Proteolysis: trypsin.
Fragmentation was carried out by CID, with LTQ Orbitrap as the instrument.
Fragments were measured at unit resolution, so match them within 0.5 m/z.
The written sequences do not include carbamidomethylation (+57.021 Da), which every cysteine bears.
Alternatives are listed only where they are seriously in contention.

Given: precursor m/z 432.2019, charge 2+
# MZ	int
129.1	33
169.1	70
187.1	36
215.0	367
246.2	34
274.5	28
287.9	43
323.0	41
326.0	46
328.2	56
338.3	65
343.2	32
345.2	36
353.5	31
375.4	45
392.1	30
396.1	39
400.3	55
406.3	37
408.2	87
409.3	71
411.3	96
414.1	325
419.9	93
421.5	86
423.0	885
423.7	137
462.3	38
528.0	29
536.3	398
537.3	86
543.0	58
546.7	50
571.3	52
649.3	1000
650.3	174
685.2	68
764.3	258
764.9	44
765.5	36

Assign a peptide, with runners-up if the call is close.
VDIKDGGC - 99%

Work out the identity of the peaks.
  187.1 a2
  215.0 b2
  328.2 b3
  408.2 y4
  423.0 precursor-H2O^2
  536.3 y5
  537.3 y5+i
  571.3 b5
  649.3 y6
  650.3 y6+i
  764.3 y7

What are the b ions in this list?
b2, b3 and b5.

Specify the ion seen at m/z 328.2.
m/z 328.2 is due to b3, that is, the first 3 residues (VDI), charge 1+.

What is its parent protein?
Amidinotransferase (Tb04.2L9.440, Q581V1), residues 367 to 374.